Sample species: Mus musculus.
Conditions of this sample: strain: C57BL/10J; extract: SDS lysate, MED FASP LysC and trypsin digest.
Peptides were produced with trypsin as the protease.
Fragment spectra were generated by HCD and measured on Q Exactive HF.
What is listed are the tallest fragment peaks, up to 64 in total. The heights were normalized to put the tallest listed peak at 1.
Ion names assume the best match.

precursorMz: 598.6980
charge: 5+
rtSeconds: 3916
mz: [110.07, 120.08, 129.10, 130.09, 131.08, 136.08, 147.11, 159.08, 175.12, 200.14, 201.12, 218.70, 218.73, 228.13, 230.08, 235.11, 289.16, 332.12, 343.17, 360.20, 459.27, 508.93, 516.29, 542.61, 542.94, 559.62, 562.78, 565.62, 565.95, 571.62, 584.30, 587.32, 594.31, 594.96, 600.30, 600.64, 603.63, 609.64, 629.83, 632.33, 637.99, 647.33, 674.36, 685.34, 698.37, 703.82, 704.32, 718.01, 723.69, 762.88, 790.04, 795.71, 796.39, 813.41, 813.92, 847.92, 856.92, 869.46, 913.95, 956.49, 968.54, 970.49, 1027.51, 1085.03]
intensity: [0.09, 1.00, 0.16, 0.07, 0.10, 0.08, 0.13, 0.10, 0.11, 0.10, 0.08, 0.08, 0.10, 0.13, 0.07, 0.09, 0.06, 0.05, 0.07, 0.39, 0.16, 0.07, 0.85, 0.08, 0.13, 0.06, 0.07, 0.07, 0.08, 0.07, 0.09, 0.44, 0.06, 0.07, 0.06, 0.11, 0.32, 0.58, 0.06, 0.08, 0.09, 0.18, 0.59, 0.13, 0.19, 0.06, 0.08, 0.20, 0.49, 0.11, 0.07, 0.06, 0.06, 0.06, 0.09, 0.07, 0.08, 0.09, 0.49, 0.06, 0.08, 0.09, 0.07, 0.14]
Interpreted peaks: 175.12 is y1, 289.16 is y2, 360.20 is y3, 459.27 is y4, 516.29 is y5, 587.32 is y6, 674.36 is y7, 228.13 is b3, 629.83 is b12 2+, 698.37 is b13 2+, 762.88 is b14 2+, 508.93 is b14 3+, 813.41 is b15 2+, 542.61 is b15 3+, 856.92 is b16 2+, 571.62 is b16 3+, 913.95 is b17 2+, 609.64 is b17 3+, 970.49 is b18 2+, 647.33 is b18 3+, 1027.51 is b19 2+, 685.34 is b19 3+, 1085.03 is b20 2+, 723.69 is b20 3+, 847.92 is b16-H2O 2+, 200.14 is a3, 131.08 is int(TG-CO), 159.08 is int(TG), 230.08 is int(DN), 235.11 is int(FS), 110.07 is immonium H, 120.08 is immonium F, 542.94 is b15 3+ isotope, 813.92 is b15 2+ isotope
Peptide call: GGLDNARRLTGFHETSNINDFSAGVANR
Assignment confidence: near certain
PTMs: none | Chemical formula: C125H197N43O43 | Monoisotopic mass: 2988.4550 Da | Backbone bonds with an ion: 17 of 27 | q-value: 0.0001 | Taxon: Mus musculus | Neutral mass: 2988.454 Da